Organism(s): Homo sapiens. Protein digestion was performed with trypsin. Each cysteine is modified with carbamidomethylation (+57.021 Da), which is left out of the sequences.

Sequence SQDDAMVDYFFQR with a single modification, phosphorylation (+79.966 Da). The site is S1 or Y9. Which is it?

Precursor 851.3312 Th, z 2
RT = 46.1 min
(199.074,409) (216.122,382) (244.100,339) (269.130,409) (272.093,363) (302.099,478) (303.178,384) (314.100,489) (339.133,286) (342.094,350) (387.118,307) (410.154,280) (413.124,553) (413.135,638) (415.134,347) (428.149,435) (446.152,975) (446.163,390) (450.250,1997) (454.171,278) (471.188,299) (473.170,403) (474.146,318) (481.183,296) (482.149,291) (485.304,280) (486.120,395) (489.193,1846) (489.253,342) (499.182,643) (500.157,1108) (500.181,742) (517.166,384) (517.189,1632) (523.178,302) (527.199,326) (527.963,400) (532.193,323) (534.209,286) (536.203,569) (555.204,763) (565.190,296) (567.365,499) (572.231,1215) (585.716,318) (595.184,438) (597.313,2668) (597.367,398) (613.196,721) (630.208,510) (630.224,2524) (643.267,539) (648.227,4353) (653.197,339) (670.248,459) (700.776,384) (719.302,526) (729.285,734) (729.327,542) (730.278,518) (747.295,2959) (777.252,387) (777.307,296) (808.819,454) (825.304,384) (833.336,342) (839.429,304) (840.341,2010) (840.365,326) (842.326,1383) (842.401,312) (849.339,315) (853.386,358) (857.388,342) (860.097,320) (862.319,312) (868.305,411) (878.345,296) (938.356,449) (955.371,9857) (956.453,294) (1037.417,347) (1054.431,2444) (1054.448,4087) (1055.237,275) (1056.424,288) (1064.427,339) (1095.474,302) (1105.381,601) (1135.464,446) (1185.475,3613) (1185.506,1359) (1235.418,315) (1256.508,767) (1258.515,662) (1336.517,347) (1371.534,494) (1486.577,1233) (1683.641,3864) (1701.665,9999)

Y9 is the site: SQDDAMVDY(+79.97)FFQR. The fragment evidence, b6 at 648.227, y6 at 955.371 and y8 at 1185.475, agrees with Y9 but not with S1.

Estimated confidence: high, 99%
Marked peaks:
m/z 199.074: b2-NH3
m/z 302.099: internal DDA
m/z 303.178: y2
m/z 314.100: b3-NH3
m/z 428.149: b4-H2O
m/z 446.152: b4
m/z 450.250: y3
m/z 489.193: a5
m/z 499.182: b5-H2O
m/z 500.157: b5-NH3
m/z 517.189: b5
m/z 597.313: y4
m/z 630.224: b6-H2O
m/z 648.227: b6
m/z 653.197: internal DY(+79.97)FF
m/z 719.302: a7
m/z 729.285: b7-H2O
m/z 730.278: b7-NH3
m/z 747.295: b7
m/z 840.341: y5
m/z 842.326: p-H2O(2+)
m/z 862.319: b8
m/z 938.356: y6-NH3
m/z 955.371: y6
m/z 1037.417: y7-NH3
m/z 1054.431: y7
m/z 1185.475: y8
m/z 1235.418: b10-NH3
m/z 1256.508: y9
m/z 1371.534: y10
m/z 1486.577: y11
m/z 1701.665: p